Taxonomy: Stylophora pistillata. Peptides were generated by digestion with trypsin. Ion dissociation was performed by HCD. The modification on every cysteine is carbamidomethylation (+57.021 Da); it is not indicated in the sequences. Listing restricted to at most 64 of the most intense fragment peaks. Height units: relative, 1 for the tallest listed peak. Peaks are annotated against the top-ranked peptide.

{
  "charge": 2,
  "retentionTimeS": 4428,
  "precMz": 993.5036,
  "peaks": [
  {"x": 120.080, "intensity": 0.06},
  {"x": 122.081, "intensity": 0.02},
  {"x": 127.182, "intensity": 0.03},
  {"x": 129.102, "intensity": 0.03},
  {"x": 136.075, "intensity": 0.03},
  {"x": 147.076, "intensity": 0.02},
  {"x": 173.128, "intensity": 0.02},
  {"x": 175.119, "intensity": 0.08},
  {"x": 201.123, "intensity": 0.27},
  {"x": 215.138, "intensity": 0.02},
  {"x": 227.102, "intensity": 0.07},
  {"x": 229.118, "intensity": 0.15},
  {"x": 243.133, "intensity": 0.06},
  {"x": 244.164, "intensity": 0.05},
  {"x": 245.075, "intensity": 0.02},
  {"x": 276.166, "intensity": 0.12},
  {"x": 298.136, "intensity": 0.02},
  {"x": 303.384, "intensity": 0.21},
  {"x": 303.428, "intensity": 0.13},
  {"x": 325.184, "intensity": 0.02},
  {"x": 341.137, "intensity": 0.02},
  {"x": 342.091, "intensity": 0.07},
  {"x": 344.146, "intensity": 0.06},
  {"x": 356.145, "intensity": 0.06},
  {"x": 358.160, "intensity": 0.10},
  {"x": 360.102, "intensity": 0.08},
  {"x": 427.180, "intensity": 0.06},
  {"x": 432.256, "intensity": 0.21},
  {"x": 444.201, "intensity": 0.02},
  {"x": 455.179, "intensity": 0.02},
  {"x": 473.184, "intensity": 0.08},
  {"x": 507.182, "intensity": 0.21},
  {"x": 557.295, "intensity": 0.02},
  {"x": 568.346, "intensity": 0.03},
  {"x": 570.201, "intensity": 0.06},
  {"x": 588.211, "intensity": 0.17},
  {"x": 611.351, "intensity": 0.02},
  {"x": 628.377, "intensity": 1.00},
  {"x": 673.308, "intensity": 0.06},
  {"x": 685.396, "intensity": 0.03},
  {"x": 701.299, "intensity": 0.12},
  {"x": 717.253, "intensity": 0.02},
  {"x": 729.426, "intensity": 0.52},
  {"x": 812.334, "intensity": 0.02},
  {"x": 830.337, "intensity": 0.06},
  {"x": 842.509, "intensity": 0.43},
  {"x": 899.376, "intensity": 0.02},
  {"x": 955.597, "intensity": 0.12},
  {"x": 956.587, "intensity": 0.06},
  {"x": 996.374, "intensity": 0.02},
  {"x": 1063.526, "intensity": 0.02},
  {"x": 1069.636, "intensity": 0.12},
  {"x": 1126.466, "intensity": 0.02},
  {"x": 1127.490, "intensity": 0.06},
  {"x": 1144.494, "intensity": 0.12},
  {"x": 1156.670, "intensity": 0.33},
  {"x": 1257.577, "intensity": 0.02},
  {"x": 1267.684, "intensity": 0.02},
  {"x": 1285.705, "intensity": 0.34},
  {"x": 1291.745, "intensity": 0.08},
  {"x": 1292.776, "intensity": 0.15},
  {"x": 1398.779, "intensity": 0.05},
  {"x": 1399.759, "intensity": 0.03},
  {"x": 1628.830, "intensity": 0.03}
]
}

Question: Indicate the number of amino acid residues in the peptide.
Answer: It contains 18 residues.

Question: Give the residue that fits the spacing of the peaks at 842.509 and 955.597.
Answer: Taking the difference yields 113.088, in agreement with leucine or isoleucine (L/I), residue mass 113.084.

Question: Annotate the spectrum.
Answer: 175.119 is y1 +R | 276.166 is y2 +T | 432.256 is y4 +GV | 628.377 is y6 +PV | 729.426 is y7 +T | 842.509 is y8 +L | 955.597 is y9 +L | 1069.636 is y10 +N | 1156.670 is y11 +S | 1285.705 is y12 +E | 1398.779 is y13 +I | 1628.830 is y15 +DD | 229.118 is b2 +DI | 358.160 is b3 +E | 473.184 is b4 +D | 588.211 is b5 +D | 701.299 is b6 +I | 830.337 is b7 +E | 1144.494 is b10 +SNL | 1257.577 is b11 +L | 611.351 is y6-NH3 | 1267.684 is y12-H2O | 455.179 is b4-H2O | 570.201 is b5-H2O | 812.334 is b7-H2O | 899.376 is b8-H2O | 1127.490 is b10-NH3 | 201.123 is a2 | 215.138 is internal LT | 243.133 is internal IE | 245.075 is internal ED | 342.091 is internal EDD-H2O | 344.146 is internal DDI | 360.102 is internal EDD

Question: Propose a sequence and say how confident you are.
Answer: DIEDDIESNLLTPVGVTR - confident, 99%

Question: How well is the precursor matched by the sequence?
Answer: The mass error is -1.3 ppm, as the calculated m/z is 993.5049.